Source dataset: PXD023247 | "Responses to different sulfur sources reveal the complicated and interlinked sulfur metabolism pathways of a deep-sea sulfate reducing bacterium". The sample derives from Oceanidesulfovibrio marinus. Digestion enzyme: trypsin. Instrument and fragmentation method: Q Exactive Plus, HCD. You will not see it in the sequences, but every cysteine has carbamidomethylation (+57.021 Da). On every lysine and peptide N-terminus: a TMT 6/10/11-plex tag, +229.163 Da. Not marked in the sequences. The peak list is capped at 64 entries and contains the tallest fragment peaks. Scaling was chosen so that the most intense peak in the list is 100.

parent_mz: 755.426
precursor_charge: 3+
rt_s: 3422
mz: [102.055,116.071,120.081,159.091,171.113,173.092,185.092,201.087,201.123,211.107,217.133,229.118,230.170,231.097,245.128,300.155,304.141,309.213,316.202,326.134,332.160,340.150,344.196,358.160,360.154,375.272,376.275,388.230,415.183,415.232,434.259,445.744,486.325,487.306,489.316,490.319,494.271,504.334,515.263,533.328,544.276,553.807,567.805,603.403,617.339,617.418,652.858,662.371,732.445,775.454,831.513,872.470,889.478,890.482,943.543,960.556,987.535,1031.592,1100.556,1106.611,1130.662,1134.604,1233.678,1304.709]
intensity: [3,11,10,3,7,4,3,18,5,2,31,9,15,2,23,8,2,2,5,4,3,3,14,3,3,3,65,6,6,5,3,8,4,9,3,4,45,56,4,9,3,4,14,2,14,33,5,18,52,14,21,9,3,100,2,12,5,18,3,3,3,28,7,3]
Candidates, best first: {"GFVELDPFVAEVDLQK": "almost certain"}
Mods: only the fixed ones; Chemical formula: C100[13C]8H168N20[15N]2O30; Monoisotopic mass: 2263.2506 Da; Share of listed intensity explained: 81%; Backbone bonds with an ion: 14 of 15; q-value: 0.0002; Neutral mass: 2263.256 Da; Stretches of unproven order: G1-F2
Peak annotations:
102.055	E immonium
120.081	F immonium
171.113	internal-VA
173.092	internal-AE-CO
201.087	internal-AE
201.123	internal-VE-CO
211.107	internal-VE-H2O
217.133	internal-PF-CO
229.118	internal-VE
230.170	tag ion
245.128	internal-PF
300.155	internal-VAE
309.213	y3^2
340.150	internal-ELD-H2O
344.196	internal-PFV
358.160	internal-ELD
360.154	internal-DPF
376.275	y1
415.183	internal-AEVD
415.232	internal-PFVA
434.259	b2
486.325	y2-H2O
487.306	y2-NH3
504.334	y2
533.328	b3
544.276	internal-PFVAE
617.418	y3
662.371	b4
732.445	y4
775.454	b5
831.513	y5
872.470	b6-H2O
890.482	b6
960.556	y6
987.535	b7
1031.592	y7
1106.611	a8
1130.662	y8
1134.604	b8
1233.678	b9
1304.709	b10